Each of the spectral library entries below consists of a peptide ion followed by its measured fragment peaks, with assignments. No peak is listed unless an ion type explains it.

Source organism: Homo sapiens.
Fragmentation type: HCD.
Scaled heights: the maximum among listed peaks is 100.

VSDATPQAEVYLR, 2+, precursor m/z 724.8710
-----
136.076[1%] <imm Y>
159.113[2%] <a2>
175.119[10%] <y1>
187.070[2%] <int(DA)>
187.108[2%] <b2>
203.066[2%] <int(SD)>
270.107[2%] <int(DAT-H2O)>
274.102[6%] <int(SDA)>
284.122[5%] <b3-H2O>
288.118[1%] <int(DAT)>
288.203[2%] <y2>
302.133[8%] <b3>
329.146[1%] <int(QAE)>
345.175[1%] <a4>
373.170[2%] <b4>
375.150[5%] <int(SDAT)>
446.223[2%] <a5>
451.264[2%] <y3>
456.208[15%] <b5-H2O>
474.220[3%] <b5>
488.265[17%] <y8++>
538.798[2%] <y9++>
550.336[2%] <y4>
679.380[5%] <y5>
750.408[6%] <y6>
878.473[3%] <y7>
975.524[100%] <y8>
1076.577[11%] <y9>
1147.612[3%] <y10>
1262.634[3%] <y11>
-----
How sure: very strong

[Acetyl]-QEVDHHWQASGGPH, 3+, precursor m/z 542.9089
-----
110.072[35%] <imm H>
143.082[30%] <a1>
156.078[17%] <y1>
159.092[28%] <imm W>
171.077[100%] <b1>
253.130[15%] <y2>
300.120[15%] <b2>
367.175[7%] <y4>
454.206[23%] <y5>
480.214[6%] <y9-NH3++>
488.723[22%] <y9++>
525.243[26%] <y6>
537.236[19%] <precursor-NH3+++>
551.740[6%] <b8++>
557.255[17%] <y10++>
614.770[17%] <y11++>
636.279[15%] <y7-NH3>
651.278[6%] <b5>
653.302[8%] <y7>
655.301[8%] <y12-H2O++>
664.303[16%] <y12++>
719.821[26%] <y13-H2O++>
720.316[34%] <y13-NH3++>
728.822[50%] <y13++>
729.329[51%] <y13++ M+1>
788.337[16%] <b6>
839.385[29%] <y8>
976.441[25%] <y9>
-----
How sure: very strong